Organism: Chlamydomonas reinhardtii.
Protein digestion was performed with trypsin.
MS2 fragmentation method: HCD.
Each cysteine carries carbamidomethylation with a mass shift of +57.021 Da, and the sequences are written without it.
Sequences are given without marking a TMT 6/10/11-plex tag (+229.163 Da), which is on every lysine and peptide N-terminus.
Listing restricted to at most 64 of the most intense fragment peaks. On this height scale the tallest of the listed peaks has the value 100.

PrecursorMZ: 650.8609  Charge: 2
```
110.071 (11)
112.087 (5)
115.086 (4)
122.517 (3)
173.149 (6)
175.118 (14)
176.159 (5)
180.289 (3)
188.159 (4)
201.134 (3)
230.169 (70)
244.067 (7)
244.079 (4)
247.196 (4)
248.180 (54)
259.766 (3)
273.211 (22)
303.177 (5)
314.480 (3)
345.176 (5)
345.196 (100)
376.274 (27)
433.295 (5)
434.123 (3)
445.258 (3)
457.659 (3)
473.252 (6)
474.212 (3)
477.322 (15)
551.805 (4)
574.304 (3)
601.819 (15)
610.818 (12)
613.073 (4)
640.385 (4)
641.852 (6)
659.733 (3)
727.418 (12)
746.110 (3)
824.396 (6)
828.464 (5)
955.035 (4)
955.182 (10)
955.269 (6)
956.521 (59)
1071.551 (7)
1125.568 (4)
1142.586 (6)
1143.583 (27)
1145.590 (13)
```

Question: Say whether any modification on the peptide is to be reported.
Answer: Yes: deamidation on N1.

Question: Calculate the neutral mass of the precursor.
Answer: 1299.707 Da [(m/z − 1.00728) × 2].

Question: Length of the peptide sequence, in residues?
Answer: It has 8 residues.

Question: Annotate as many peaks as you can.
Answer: whole tag 230.169, b1 345.196, y1 376.274, a3 445.258, b3 473.252, y2 477.322, b4 574.304, y3 640.385, parent-H2O++ 641.852, y4 727.418, b6 824.396, y5 828.464, y7 956.521

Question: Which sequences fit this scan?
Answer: N(+0.98)GATSYTK
Estimated probability: 99%

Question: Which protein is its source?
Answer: Uncharacterized protein (CHLRE_09g392867v5, A0A2K3DCH9), residues 67 to 74 (not unique: other genes encoding it, 1).